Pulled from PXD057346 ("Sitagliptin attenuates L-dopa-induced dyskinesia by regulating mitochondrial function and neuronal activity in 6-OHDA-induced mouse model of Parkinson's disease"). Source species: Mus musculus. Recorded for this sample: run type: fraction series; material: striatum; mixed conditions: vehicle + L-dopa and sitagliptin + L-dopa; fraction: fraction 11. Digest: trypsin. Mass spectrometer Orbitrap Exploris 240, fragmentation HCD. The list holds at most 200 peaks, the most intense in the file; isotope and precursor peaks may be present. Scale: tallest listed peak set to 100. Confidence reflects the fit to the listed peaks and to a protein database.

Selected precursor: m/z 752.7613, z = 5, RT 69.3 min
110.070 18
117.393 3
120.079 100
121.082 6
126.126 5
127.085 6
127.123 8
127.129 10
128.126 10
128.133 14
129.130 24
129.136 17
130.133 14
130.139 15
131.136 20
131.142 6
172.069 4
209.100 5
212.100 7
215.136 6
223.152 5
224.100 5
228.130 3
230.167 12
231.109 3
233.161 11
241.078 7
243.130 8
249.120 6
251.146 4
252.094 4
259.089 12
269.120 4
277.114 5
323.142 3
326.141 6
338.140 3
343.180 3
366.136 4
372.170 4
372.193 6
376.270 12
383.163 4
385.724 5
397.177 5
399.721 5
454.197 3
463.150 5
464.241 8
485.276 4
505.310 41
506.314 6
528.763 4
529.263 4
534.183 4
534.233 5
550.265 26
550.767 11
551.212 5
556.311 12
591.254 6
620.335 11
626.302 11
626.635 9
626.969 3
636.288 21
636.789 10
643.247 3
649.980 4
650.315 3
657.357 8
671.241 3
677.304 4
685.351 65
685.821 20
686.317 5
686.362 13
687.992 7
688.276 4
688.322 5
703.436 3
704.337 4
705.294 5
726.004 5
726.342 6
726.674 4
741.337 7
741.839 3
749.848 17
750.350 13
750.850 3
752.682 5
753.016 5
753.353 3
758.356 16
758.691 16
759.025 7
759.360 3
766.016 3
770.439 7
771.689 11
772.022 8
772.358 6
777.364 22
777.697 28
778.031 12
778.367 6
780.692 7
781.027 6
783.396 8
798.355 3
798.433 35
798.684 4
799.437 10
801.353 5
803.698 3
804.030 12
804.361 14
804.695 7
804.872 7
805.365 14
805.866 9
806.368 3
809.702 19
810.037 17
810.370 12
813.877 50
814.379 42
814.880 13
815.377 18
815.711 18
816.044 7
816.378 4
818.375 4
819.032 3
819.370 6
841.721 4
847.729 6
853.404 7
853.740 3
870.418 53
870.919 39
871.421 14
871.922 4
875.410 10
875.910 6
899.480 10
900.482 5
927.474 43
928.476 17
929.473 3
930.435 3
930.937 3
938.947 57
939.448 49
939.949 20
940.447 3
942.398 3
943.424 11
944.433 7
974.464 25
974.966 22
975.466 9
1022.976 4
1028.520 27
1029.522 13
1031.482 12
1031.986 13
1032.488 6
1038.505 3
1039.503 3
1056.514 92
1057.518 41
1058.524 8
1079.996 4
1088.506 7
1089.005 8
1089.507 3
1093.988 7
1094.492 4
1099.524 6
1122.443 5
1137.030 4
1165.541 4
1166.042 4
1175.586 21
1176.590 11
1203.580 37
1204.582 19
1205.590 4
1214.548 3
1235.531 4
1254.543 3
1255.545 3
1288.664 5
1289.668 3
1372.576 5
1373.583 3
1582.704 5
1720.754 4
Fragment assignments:
- y1, 376.27
- y2, 505.31
- y3, 620.34
- y4, 783.40
- y5, 943.42
- y6, 1099.52
- y6²⁺, 550.27
- y7, 1214.55
- y8²⁺, 636.29
- y9²⁺, 685.82
- y10²⁺, 749.85
- y11²⁺, 813.88
- y12²⁺, 870.42
- y13²⁺, 938.95
- y13³⁺, 626.30
- y14²⁺, 974.46
- y14³⁺, 649.98
- y15²⁺, 1031.48
- y15³⁺, 687.99
- y16²⁺, 1088.51
- y16³⁺, 726.00
- y17²⁺, 1137.03
- y17³⁺, 758.36
- y18²⁺, 1165.54
- y18³⁺, 777.36
- b3, 372.19
- b4, 485.28
- b5, 556.31
- b6, 685.35
- b6²⁺, 343.18
- b7, 798.43
- b7²⁺, 399.72
- b8, 927.47
- b8²⁺, 464.24
- b9, 1056.51
- b9²⁺, 528.76
- b10, 1203.58
- y8-NH3, 1254.54
- y9-NH3²⁺, 677.30
- y10-NH3²⁺, 741.34
- y11-NH3²⁺, 805.37
- y13-NH3²⁺, 930.44
- y15-NH3²⁺, 1022.98
- y16-NH3²⁺, 1080.00
- b9-H2O, 1038.51
- a6, 657.36
- a7, 770.44
- a8, 899.48
- a9, 1028.52
- a10, 1175.59
- int(NG), 172.07
- int(AH), 209.10
- int(PN), 212.10
- int(EL-CO), 215.14
- int(HI-CO), 223.15
- int(IN), 228.13
- int(EE-H2O), 241.08
- int(EL), 243.13
- int(EF-CO), 249.12
- int(HI), 251.15
- int(EE), 259.09
- int(NGP), 269.12
- int(EF), 277.11
- int(NAH), 323.14
- int(PNN), 326.14
- int(ELE), 372.17
- int(NGPN), 383.16
- int(PNNA), 397.18
- int(PNNAH), 534.23
- Imm-H, 110.07
- Imm-F, 120.08
- whole tag, 230.17
- reporter ion, 126.13
- reporter ion, 127.12
- reporter ion, 127.13
- reporter ion, 128.13
- reporter ion, 128.13
- reporter ion, 129.13
- reporter ion, 129.14
- reporter ion, 130.13
- reporter ion, 130.14
- reporter ion, 131.14
- reporter ion, 131.14
- Imm-F+i, 121.08
- y2+i, 506.31
- b9²⁺+i, 529.26
- y6²⁺+i, 550.77
- y13³⁺+i, 626.64
- y13³⁺+2i, 626.97
- y8²⁺+i, 636.79
- y14³⁺+i, 650.32
- y9²⁺+i, 686.32
- y15³⁺+i, 688.32
- y16³⁺+i, 726.34
- y16³⁺+2i, 726.67
- y10-NH3²⁺+i, 741.84
- y10²⁺+i, 750.35
- y10²⁺+2i, 750.85
- y17³⁺+i, 758.69
- y17³⁺+2i, 759.03
- y17³⁺+3i, 759.36
- y18³⁺+i, 777.70
- y18³⁺+2i, 778.03
- y18³⁺+3i, 778.37
- b7+i, 799.44
- y11-NH3²⁺+i, 805.87
- y11-NH3²⁺+2i, 806.37
- y11²⁺+i, 814.38
- y11²⁺+2i, 814.88
- y11²⁺+3i, 815.38
- y12²⁺+i, 870.92
- y12²⁺+2i, 871.42
- y12²⁺+3i, 871.92
- a8+i, 900.48
- b8+i, 928.48
- b8+2i, 929.47
- y13-NH3²⁺+i, 930.94
- y13²⁺+i, 939.45
- y13²⁺+2i, 939.95
- y13²⁺+3i, 940.45
- y5+i, 944.43
- y14²⁺+i, 974.97
- y14²⁺+2i, 975.47
- a9+i, 1029.52
- y15²⁺+i, 1031.99
- y15²⁺+2i, 1032.49
- b9-H2O+i, 1039.50
- b9+i, 1057.52
- b9+2i, 1058.52
- y16²⁺+i, 1089.01
- y16²⁺+2i, 1089.51
- y18²⁺+i, 1166.04
- a10+i, 1176.59
- b10+i, 1204.58
- b10+2i, 1205.59
- y8-NH3+i, 1255.55
Proposed peptide: TNRLAELEEFINGPNNAHIQQVGDRC(+57.02)YDEK(+229.16)
Confidence in the match: 99%
Monoisotopic mass: 3758.8274 Da | Precursor mass error: -15.2 ppm | Cleavages seen: 26 of 29 | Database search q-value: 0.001 | Order not fixed by the main ion series: T1-R3, I11-N12